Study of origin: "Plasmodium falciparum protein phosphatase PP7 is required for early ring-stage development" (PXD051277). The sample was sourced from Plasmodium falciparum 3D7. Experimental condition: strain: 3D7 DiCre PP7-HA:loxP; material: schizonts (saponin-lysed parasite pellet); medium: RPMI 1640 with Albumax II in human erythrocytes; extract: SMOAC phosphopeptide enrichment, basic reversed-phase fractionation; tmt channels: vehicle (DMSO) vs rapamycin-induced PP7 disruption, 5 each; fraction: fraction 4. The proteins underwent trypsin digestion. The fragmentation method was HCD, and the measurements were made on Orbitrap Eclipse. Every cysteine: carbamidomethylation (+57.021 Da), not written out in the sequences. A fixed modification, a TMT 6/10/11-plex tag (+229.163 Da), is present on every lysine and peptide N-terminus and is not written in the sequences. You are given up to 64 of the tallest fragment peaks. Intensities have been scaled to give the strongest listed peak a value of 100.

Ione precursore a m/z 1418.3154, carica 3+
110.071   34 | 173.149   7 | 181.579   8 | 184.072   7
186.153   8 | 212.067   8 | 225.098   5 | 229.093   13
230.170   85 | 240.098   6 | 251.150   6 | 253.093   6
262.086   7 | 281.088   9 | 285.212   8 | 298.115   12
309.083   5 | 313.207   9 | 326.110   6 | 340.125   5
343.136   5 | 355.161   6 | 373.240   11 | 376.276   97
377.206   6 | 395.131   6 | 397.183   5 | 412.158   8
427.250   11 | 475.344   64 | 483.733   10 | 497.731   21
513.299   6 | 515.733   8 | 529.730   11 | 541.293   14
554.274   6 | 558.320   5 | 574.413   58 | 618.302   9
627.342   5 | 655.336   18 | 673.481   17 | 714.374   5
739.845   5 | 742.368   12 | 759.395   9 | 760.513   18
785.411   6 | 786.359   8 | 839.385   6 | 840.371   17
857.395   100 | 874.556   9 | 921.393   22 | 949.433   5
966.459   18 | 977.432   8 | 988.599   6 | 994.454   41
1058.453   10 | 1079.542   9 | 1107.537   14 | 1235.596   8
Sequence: M[Oxidation]NNNSDHLQQNGVM[Oxidation]NLNS[Phospho]NNVENNNNNNSVVVK (prob. 90%)
Chemical formula: C161[13C]8H277N54[15N]2O66PS2
Calculated mass: 4251.9429 Da
Error: -4.3 ppm
Order taken from the database: N2-D6, L8-N26
Ions assigned: immonium H at 110.071, cleaved tag at 230.170, internal SDH at 340.125, internal NNN at 343.136, y1 at 376.276, b1 at 377.206, internal LNS[Phospho] at 395.131, b2-CH4SO at 427.250, y2 at 475.344, b7 2+ at 529.730, b3-CH4SO at 541.293, y3 at 574.413, b4-CH4SO at 655.336, y4 at 673.481, y11-NH3 2+ at 714.374, b5-CH4SO at 742.368, y5 at 760.513, b6-CH4SO at 857.395, y6 at 874.556, b6 at 921.393, y7 at 988.599, b7-CH4SO at 994.454, b7 at 1058.453, b8-CH4SO at 1107.537, b9-CH4SO at 1235.596